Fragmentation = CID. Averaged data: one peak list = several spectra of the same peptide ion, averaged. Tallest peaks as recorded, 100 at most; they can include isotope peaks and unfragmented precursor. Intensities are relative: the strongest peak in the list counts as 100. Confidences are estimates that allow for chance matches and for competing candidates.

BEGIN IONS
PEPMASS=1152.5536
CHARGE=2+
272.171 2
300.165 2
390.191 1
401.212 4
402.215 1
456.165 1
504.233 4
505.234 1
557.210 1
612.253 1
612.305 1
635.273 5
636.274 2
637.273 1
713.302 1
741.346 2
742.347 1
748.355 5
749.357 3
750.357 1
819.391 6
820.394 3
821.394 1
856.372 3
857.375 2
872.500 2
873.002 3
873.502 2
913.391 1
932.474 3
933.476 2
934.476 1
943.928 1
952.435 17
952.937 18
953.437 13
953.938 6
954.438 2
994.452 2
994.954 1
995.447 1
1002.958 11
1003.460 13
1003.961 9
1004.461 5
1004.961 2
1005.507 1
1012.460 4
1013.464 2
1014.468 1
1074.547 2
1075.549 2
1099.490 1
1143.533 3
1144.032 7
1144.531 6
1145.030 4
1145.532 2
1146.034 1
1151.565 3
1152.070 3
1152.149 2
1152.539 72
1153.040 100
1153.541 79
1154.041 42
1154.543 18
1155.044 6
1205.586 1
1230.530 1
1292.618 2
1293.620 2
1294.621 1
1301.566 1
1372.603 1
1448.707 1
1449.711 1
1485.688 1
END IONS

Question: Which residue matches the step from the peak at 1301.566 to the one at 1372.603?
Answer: A gap of 71.037 fits alanine (A), residue mass 71.037.

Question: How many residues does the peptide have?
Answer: Length: 21 residues.

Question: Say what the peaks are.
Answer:
390.19,y3
504.23,y4
635.27,y5
748.36,y6
819.39,y7
932.47,y8
1074.55,y10
1205.59,y11
1292.62,y12
1448.71,y14
952.44,y18++
1002.96,y19++
300.17,b2
401.21,b3
612.31,b5
741.35,b6
856.37,b7
913.39,b8
1012.46,b9
1099.49,b10
1230.53,b11
1301.57,b12
1372.60,b13
1485.69,b14
943.93,y18-NH3++
994.45,b9-H2O
272.17,a2
1143.53,precursor-H2O++
1144.03,precursor-NH3++
1152.54,precursor++
456.17,internal-PNED
612.25,internal-PNEDGV
402.22,b3 M+1
505.23,y4 M+1
636.27,y5 M+1
637.27,y5 M+2
742.35,b6 M+1
749.36,y6 M+1
750.36,y6 M+2
820.39,y7 M+1
821.39,y7 M+2
857.38,b7 M+1
933.48,y8 M+1
934.48,y8 M+2
952.94,y18++ M+1
953.44,y18++ M+2
953.94,y18++ M+3
995.45,b9-H2O M+1
1003.46,y19++ M+1
1003.96,y19++ M+2
1004.46,y19++ M+3
1013.46,b9 M+1
1014.47,b9 M+2
1075.55,y10 M+1
1144.53,precursor-NH3++ M+1
1145.03,precursor-NH3++ M+2
1145.53,precursor-NH3++ M+3
1153.04,precursor++ M+1
1153.54,precursor++ M+2
1154.04,precursor++ M+3
1293.62,y12 M+1
1294.62,y12 M+2
1449.71,y14 M+1

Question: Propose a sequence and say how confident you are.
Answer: WLTPNEDGVSMAALALMNQDK [98%]

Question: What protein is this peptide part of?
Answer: Caffeic acid 3-O-methyltransferase (COMT, Q06509), residues 115 to 135.

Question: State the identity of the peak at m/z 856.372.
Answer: The signal at m/z 856.372 corresponds to b7, namely the first 7 residues (WLTPNED), charge 1+.